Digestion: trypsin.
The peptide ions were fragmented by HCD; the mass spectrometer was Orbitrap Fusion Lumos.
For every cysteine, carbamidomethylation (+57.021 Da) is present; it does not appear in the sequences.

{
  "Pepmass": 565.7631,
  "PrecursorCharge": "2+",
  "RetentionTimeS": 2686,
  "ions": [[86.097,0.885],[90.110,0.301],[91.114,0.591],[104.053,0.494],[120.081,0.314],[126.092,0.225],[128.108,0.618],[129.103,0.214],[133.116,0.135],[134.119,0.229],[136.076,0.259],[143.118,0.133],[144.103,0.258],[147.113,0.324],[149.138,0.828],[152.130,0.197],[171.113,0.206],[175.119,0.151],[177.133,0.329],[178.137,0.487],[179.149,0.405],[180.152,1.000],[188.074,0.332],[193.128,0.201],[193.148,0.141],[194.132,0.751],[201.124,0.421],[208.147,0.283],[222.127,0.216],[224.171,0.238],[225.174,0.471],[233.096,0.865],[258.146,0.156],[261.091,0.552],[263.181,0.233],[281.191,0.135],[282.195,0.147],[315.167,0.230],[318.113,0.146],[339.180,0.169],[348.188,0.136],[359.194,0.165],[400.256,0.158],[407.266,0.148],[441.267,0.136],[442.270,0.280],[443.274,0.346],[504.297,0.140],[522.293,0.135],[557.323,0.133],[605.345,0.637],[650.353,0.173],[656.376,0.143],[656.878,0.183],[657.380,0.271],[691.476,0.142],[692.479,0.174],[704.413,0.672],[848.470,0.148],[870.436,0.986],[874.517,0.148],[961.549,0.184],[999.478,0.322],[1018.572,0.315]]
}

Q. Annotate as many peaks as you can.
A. y1 (147.113) | y3 (407.266) | y4 (522.293) | y5 (650.353) | y7 (870.436) | y8 (999.478) | b2 (261.091) | b3 (318.113) | y1-H2O (129.103) | a2 (233.096) | L/I immonium (86.097) | M immonium (104.053) | F immonium (120.081) | Y immonium (136.076)

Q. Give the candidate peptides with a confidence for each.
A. MEGYQDFLK - high, 99%

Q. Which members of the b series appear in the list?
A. b2 and b3.

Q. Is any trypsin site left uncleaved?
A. It has none.

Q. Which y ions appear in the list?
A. y1, y3, y4, y5, y7 and y8.

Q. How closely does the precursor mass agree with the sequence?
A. The calculated m/z equals 565.7630; accordingly, the error equals +0.2 ppm.